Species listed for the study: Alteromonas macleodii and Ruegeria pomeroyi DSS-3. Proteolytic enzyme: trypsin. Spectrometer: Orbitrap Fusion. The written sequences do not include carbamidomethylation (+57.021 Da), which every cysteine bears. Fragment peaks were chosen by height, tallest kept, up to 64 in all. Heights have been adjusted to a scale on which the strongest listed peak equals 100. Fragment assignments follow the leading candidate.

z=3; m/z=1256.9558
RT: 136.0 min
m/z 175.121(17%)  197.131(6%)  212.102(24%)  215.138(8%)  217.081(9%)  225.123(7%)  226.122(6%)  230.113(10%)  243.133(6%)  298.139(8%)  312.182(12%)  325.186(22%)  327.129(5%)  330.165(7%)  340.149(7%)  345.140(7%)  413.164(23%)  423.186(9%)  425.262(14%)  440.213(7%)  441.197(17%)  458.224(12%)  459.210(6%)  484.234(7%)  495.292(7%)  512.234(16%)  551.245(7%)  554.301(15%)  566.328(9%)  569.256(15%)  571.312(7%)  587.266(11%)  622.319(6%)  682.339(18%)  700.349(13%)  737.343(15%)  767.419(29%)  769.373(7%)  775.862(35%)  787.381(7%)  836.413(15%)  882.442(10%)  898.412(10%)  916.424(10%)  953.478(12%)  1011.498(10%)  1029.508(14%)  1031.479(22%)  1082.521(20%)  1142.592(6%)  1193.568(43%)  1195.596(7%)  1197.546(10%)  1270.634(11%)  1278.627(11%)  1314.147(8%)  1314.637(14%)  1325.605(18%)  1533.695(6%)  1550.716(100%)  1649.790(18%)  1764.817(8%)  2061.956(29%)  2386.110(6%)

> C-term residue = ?
Arginine (R)

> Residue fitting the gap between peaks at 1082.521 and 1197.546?
It works out to 115.025, which fits aspartate (D) (residue mass 115.027).

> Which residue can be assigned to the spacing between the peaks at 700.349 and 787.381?
A residue mass of 87.032, that of serine (S), matches the observed gap of 87.032.

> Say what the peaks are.
mz,ion
175.121,y1
212.102,internal PN
215.138,a2
217.081,internal DT
225.123,b2-H2O
230.113,internal TQ
243.133,b2
298.139,internal PAE
312.182,y2
325.186,internal LPN
327.129,internal DTQ-H2O
330.165,a3
340.149,b3-H2O
345.140,internal DTQ
413.164,internal PAED
425.262,y3
440.213,internal DVPQ
441.197,b4-H2O
458.224,internal LDTQ
459.210,b4
512.234,internal PAEDV
554.301,y4
569.256,b5-H2O
587.266,b5
622.319,internal PNLPAE
682.339,b6-H2O
700.349,b6
767.419,y6
769.373,b7-H2O
775.862,y14^2+
787.381,b7
882.442,y7
898.412,b8-H2O
916.424,b8
953.478,y8
1011.498,b9-H2O
1029.508,b9
1031.479,y19^2+
1082.521,y9
1142.592,b10
1193.568,y22^2+
1197.546,y10
1270.634,b12
1278.627,y24^2+
1314.147,y25^2+
1314.637,y25^2+ isotope
1325.605,y12
1533.695,y14-NH3
1550.716,y14
1649.790,y15
1764.817,y16
2061.956,y19
2386.110,y22

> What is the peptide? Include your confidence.
ELDTQLSELLAGLPNLPAEDVPQGADEADNVELHR
Certainty: 99%
Alternatives: nothing close

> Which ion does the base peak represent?
The peak at m/z 1550.716 belongs to y14, i.e. the last 14 residues (PQGADEADNVELHR), charge 1+.

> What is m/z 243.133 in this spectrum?
The identity of the m/z 243.133 peak is b2: the first 2 residues (EL), charge 1+.

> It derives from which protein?
Serine--tRNA ligase (serS, Q5LR07, Ruegeria pomeroyi), residues 93 to 127.

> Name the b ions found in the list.
b2, b4, b5, b6, b7, b8, b9, b10 and b12.